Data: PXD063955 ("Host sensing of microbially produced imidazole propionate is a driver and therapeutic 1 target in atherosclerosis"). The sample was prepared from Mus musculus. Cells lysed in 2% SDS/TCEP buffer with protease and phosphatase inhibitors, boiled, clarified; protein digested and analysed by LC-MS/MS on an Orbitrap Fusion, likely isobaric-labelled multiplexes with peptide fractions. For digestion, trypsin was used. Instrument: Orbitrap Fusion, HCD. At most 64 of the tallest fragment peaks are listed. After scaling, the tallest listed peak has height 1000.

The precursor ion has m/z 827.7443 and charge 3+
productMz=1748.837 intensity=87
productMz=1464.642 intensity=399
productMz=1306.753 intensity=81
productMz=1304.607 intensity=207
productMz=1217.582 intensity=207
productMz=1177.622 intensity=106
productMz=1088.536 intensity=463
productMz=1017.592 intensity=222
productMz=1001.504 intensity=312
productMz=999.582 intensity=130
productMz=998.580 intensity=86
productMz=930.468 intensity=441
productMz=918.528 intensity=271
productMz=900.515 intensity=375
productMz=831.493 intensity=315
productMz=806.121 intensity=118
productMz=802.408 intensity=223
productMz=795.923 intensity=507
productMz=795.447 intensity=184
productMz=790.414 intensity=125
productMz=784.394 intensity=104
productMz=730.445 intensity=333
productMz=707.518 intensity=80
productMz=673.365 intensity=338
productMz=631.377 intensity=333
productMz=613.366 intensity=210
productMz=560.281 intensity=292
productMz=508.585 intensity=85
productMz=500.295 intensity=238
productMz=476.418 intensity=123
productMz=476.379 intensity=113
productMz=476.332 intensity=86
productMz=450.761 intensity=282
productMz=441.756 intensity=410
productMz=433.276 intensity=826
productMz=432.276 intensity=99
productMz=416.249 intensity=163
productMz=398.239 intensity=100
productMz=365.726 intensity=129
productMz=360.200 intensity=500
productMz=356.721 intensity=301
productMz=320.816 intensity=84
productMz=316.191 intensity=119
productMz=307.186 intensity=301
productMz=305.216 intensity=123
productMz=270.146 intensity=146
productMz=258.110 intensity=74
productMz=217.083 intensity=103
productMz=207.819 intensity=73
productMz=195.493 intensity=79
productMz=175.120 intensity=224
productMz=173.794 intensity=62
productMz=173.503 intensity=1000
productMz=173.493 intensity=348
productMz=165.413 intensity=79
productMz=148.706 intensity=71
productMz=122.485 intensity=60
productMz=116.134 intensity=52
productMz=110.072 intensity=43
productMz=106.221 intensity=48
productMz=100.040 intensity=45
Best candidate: [TMTpro]-QPTVTSVC[Carbamidomethyl]SESAQELAEGQR (prob. 99%)
PTMs: a TMTpro tag on the N-terminus and carbamidomethylation on C8
Chemical formula: C95[13C]7H170N28[15N]2O39S
Theoretical neutral mass: 2480.2138 Da
Precursor error: -1.1 ppm
Share of listed intensity explained: 54%
Backbone bonds with an ion: 16 of 19
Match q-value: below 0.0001
Observed mass: 2480.211 Da
Order not shown by the fragments: P2-T3, A16-E17, G18-Q19
Assigned peaks:
y1: 175.120
int SE: 217.083
int QE: 258.110
intact tag: 305.216
y3: 360.200
b1: 433.276
y5: 560.281
b3-H2O: 613.366
b3: 631.377
y6: 673.365
b4: 730.445
y7-H2O: 784.394
y7: 802.408
b5: 831.493
b6-H2O: 900.515
b6: 918.528
y8: 930.468
b7-H2O: 999.582
y9: 1001.504
b7: 1017.592
y10: 1088.536
b8: 1177.622
y11: 1217.582
y12: 1304.607
y13: 1464.642